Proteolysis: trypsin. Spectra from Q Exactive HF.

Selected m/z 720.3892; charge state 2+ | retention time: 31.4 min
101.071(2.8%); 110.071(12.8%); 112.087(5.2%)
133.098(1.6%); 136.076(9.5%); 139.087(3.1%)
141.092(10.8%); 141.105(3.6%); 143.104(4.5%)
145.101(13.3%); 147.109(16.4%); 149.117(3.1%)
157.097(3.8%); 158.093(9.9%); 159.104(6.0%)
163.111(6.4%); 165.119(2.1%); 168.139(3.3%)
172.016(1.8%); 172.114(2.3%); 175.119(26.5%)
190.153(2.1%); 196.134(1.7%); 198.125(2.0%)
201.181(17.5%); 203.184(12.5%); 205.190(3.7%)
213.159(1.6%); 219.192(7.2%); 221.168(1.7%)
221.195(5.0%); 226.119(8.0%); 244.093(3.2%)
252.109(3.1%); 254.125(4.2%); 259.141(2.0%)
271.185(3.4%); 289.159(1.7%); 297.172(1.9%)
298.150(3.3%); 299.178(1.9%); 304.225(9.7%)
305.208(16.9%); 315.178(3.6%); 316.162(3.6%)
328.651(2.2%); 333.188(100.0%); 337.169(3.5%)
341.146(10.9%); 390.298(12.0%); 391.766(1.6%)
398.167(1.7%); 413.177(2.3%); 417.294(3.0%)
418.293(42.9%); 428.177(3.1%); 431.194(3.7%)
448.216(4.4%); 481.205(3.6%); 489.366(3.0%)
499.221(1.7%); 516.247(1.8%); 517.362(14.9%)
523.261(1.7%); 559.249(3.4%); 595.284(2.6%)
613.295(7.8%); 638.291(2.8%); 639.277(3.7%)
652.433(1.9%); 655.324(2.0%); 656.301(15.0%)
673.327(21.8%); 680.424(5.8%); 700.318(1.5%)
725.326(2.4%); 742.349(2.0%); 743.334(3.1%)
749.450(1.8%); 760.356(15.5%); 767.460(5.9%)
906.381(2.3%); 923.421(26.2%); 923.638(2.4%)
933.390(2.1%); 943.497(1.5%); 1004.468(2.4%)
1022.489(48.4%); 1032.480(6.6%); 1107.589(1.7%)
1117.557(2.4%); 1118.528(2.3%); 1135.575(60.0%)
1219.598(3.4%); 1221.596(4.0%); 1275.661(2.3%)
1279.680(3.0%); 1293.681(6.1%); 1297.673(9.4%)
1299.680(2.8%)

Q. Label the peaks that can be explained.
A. 175.119 y1 +R; 333.188 y3 +GT; 448.216 y4 +D; 673.327 y6 +PQ; 337.169 y6^2; 760.356 y7 +S; 923.421 y8 +Y; 1022.489 y9 +V; 418.293 b1 +[iTRAQ8plex]-I; 517.362 b2 +V; 680.424 b3 +Y; 767.460 b4 +S; 1107.589 b7 +PQD; 158.093 y1-NH3; 259.141 y2-NH3; 315.178 y3-H2O; 316.162 y3-NH3; 431.194 y4-NH3; 559.249 y5-NH3; 655.324 y6-H2O; 656.301 y6-NH3; 328.651 y6-NH3^2; 742.349 y7-H2O; 743.334 y7-NH3; 1004.468 y9-H2O; 749.450 b4-H2O; 390.298 a1; 489.366 a2; 652.433 a3; 198.125 internal-PQ-CO; 226.119 internal-PQ; 244.093 internal-QD; 341.146 internal-PQD; 398.167 internal-PQDG; 428.177 internal-SPQD; 101.071 Imm-Q; 112.087 Imm-R-NH3; 136.076 Imm-Y

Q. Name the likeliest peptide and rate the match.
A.
  [iTRAQ8plex]-IVYSPQDGTR 0.99